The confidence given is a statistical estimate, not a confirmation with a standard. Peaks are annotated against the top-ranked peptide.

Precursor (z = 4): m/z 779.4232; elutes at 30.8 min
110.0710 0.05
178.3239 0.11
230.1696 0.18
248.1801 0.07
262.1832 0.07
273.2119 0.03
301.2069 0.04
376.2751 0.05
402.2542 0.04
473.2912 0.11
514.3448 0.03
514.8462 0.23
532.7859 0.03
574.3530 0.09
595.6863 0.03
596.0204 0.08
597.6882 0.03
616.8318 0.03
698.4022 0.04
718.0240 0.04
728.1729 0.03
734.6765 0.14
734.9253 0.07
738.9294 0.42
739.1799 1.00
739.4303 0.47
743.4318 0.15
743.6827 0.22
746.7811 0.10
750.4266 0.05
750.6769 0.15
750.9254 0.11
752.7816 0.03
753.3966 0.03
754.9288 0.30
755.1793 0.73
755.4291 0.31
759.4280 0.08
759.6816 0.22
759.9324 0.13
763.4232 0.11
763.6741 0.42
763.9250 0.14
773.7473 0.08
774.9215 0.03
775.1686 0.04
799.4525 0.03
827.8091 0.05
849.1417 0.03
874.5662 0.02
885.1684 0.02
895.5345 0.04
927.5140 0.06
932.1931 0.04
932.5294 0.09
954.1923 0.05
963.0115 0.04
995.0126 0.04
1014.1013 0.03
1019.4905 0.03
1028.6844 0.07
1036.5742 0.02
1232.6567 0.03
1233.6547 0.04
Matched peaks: 376.2751 is y1; 1028.6844 is y5; 514.8462 is y5^2+; 595.6863 is y11^3+; 301.2069 is b1; 402.2542 is b2; 473.2912 is b3; 698.4022 is b5; 799.4525 is b6; 927.5140 is b7; 532.7859 is b8^2+; 1232.6567 is b10-H3PO4; 616.8318 is b10-H3PO4^2+; 995.0126 is b16-H3PO4^2+; 273.2119 is a1; 754.9288 is precursor-H3PO4^4+; 763.4232 is precursor-CH4SO^4+; 774.9215 is precursor-H2O^4+; 775.1686 is precursor-NH3^4+; 110.0710 is imm H; 230.1696 is whole tag; 755.1793 is precursor-H3PO4^4+ iso1; 755.4291 is precursor-H3PO4^4+ iso2; 1233.6547 is b10-H3PO4 iso1
Sequences that fit:
  (+229.16)-ATAPQTQHVS(+79.97)PM(+15.99)RQVEPPTK(+229.16)K(+229.16): high, 99%
Modified residues: a TMT 6/10/11-plex tag on the N-terminus, phosphorylation on S10, oxidation on M12, a TMT 6/10/11-plex tag on K20 and a TMT 6/10/11-plex tag on K21; Chemical formula: C124[13C]12H228N34[15N]3O41PS; Calculated monoisotopic mass: 3113.6665 Da; Precursor error: -0.9 ppm; Matched intensity: 35%; Bond coverage: 10 of 20; From protein: Elongation factor 1-delta (Eef1d, P57776); Residues: 124-144; Precursor neutral mass: 3113.664 Da; Residues the ladder does not order: P4-Q5, V9-S10, P11-E16, P17-K20

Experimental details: The sample was prepared from Mus musculus. The sample: strain: C57BL/6J; material: quadriceps muscle; extract: TiO2 phosphopeptide enrichment (acetyl-lysine flow-through); sex: female; mixed groups: young, aged, aged + Corylin, pooled reference. Proteolysis: trypsin. The mass spectrometer was Orbitrap Fusion Lumos.